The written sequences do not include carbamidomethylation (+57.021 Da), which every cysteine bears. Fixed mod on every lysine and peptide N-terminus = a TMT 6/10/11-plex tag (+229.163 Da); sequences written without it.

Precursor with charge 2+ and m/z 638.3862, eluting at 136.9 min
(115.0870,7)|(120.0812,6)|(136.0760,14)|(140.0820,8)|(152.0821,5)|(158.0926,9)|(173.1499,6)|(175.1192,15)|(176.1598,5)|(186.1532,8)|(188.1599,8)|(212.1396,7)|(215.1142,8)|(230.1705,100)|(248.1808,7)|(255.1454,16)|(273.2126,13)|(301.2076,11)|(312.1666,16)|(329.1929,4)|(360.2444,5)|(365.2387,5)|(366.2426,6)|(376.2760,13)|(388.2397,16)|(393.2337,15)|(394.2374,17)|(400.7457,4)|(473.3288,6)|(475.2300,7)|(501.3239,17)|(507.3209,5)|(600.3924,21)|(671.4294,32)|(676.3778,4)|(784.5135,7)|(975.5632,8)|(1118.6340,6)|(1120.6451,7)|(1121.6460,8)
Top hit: ASLVALYGPR
Est. probability: 99%
Chemical formula: C56[13C]4H99N14[15N]O15
Cleavages seen: 8 of 9
Precursor neutral mass: 1274.758 Da
Order not fixed by the main ion series: G8-P9
Assignments:
  136.0760 imm Y
  158.0926 y1-17
  175.1192 y1
  230.1705 whole tag
  255.1454 y2-17
  273.2126 a1
  301.2076 b1
  312.1666 y3-17
  329.1929 y3
  360.2444 a2
  388.2397 b2
  473.3288 a3
  475.2300 y4-17
  501.3239 b3
  600.3924 b4
  671.4294 b5
  676.3778 y6
  784.5135 b6
  975.5632 y9

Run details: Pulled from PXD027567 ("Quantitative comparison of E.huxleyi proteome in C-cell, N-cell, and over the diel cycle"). Biological source: Emiliania huxleyi. Protease used: trypsin. Tandem mass spectra were obtained on Q Exactive HF by means of HCD fragmentation.